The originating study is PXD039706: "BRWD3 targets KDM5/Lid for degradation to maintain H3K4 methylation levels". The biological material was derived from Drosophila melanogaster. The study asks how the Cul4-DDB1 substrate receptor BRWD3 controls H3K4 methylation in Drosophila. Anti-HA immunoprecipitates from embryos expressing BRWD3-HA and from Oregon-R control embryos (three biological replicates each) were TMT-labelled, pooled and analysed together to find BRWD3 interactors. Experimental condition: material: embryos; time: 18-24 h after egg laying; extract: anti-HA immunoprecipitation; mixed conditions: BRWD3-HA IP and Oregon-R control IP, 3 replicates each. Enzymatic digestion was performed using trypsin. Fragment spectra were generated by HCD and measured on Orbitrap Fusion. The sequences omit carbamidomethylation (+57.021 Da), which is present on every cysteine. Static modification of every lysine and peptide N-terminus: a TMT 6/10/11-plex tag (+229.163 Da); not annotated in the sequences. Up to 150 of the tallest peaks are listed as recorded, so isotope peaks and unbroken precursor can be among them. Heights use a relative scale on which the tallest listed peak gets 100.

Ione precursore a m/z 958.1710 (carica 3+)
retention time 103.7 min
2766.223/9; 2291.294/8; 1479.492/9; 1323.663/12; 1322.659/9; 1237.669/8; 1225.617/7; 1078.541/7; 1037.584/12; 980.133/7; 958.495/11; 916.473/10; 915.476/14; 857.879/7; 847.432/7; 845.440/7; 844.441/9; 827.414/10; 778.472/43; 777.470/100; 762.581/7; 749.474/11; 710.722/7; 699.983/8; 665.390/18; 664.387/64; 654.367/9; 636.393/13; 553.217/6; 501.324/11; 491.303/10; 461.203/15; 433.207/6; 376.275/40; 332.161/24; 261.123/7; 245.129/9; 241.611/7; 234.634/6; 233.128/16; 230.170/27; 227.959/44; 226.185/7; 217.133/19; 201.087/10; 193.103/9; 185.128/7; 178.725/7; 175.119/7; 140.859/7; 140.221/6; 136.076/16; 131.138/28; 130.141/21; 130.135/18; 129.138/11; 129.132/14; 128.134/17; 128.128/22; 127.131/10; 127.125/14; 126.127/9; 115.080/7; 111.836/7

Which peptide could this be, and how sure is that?
GTLYIPYAEIAEPFYAW[+3.9949]YDK
Chance of being right: 0.90
Other contenders: none

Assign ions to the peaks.
126.13 tag reporter, 127.13 tag reporter, 127.13 tag reporter, 128.13 tag reporter, 128.13 tag reporter, 129.13 tag reporter, 129.14 tag reporter, 130.14 tag reporter, 130.14 tag reporter, 131.14 tag reporter, 136.08 immonium Y, 185.13 internal-IA, 201.09 internal-AE, 217.13 internal-PF-CO, 230.17 tag ion, 233.13 internal-PY-CO, 245.13 internal-PF, 261.12 internal-PY, 332.16 internal-PYA, 376.28 y1, 461.20 internal-PYAE, 491.30 y2, 501.32 b3, 636.39 a4, 654.37 y3, 664.39 b4, 665.39 b4 13C, 749.47 a5, 777.47 b5, 778.47 b5 13C, 827.41 y4-NH3, 844.44 y4, 845.44 y4 13C, 915.48 y5, 916.47 y5 13C, 1037.58 b7, 1078.54 y6, 1225.62 y7, 1237.67 b9, 1322.66 y8, 1323.66 y8 13C

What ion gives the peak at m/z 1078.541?
Assignment for m/z 1078.541: y6, i.e. the last 6 residues (YAWYDK), charge 1+.